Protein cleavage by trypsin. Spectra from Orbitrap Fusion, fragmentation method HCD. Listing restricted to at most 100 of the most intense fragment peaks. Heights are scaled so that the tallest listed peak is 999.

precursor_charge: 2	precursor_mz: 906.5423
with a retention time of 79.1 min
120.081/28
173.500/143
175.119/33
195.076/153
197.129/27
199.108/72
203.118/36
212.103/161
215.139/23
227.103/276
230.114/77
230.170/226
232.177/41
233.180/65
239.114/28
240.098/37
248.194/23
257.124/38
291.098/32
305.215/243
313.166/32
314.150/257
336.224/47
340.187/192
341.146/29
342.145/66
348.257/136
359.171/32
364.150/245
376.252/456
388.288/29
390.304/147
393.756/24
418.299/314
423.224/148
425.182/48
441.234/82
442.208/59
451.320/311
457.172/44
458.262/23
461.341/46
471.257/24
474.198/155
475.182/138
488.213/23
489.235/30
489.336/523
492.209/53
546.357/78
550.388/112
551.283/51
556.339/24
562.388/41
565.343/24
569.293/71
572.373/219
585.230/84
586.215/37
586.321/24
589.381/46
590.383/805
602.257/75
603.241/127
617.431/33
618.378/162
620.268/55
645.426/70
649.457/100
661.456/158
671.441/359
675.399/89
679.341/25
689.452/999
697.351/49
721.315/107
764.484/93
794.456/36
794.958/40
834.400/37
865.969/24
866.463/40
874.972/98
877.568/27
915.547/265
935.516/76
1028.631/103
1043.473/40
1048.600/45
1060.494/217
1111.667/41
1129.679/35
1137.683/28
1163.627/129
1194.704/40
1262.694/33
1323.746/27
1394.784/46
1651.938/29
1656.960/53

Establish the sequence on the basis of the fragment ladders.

A precursor at m/z 906.5423 with charge 2+ means a neutral mass of 1811.070 Da.

y ladder (C-terminus first), start = water + proton (19.018):
y1 451.320: +432.302 = K(+304.21)
y2 550.388: +99.068 = V
y3 649.457: +99.069 = V
y4 764.484: +115.027 = D
y5 877.568: +113.084 = L/I
y7 1137.683: +260.115 = a gap that could be L/I + M(+15.99), or P + Y
y8 1194.704: +57.021 = G
y9 1323.746: +129.042 = E
y10 1394.784: +71.038 = A
Taking the last y ion from MH+ leaves 417.29 = L/I with the terminal +304.21

b series | from N-terminus | start H+ (1.007):
b1 418.299: +417.292 = L/I with the terminal +304.21
b2 489.336: +71.037 = A
b3 618.378: +129.042 = E
b4 675.399: +57.021 = G
b6 935.516: +260.117 = a gap that could be L/I + M(+15.99), or P + Y
b7 1048.600: +113.084 = L/I
b8 1163.627: +115.027 = D
b9 1262.694: +99.067 = V
What is left from the last b ion to MH+ less water: 531.37 = a gap that could be K(+304.21) + V

Combined: [TMTpro]-LAEG{260.117}LDVVK[TMTpro]. These steps give only the mass of each gap. Any L could be I.

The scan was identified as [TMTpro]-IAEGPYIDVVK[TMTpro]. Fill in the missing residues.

260.117 = PY (calculated 260.116)
Its calculated mass is 1811.069 Da, and the precursor gives 1811.070.

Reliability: 0.99
Ions assigned: 451.32 is y1 | 550.39 is y2 | 649.46 is y3 | 764.48 is y4 | 877.57 is y5 | 1137.68 is y7 | 1194.70 is y8 | 1323.75 is y9 | 1394.78 is y10 | 418.30 is b1 | 489.34 is b2 | 618.38 is b3 | 675.40 is b4 | 935.52 is b6 | 1048.60 is b7 | 1163.63 is b8 | 1262.69 is b9 | 390.30 is a1 | 461.34 is a2 | 590.38 is a3 | 489.24 is internal-PYID | 305.22 is intact tag